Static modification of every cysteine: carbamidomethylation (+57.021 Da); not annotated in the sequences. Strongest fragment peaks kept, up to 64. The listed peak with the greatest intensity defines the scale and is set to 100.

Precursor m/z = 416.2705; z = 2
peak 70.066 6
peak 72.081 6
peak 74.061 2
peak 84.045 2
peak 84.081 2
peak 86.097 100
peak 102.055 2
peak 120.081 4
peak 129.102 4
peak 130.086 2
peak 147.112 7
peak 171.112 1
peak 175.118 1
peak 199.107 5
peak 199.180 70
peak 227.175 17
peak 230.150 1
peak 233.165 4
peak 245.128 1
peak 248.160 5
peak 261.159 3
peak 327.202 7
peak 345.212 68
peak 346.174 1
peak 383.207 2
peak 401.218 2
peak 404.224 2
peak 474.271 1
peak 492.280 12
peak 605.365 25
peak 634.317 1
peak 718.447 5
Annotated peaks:
147.112 → y1 +K
248.160 → y2 +T
345.212 → y3 +P
492.280 → y4 +F
605.365 → y5 +L
718.447 → y6 +I
227.175 → b2 +LI
129.102 → y1-H2O
130.086 → y1-NH3
230.150 → y2-H2O
327.202 → y3-H2O
474.271 → y4-H2O
199.180 → a2
171.112 → internal PT-CO
199.107 → internal PT
233.165 → internal LF-CO
245.128 → internal FP
261.159 → internal LF
346.174 → internal FPT
70.066 → immonium P
74.061 → immonium T
84.081 → immonium K-NH3
86.097 → immonium L/I
120.081 → immonium F
Sequence: LILFPTK (confidence 99%)
Modified residues: none
Elemental formula: C42H70N8O9
Precursor mass error: -0.2 ppm
Bonds covered: 6 of 6
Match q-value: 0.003

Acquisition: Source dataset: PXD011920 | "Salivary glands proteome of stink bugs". Conditions of this sample: material: salivary glands (mature females); extract: soluble protein, trypsin digest. Enzymatic digestion was performed using trypsin. Spectrometer: Q Exactive Plus.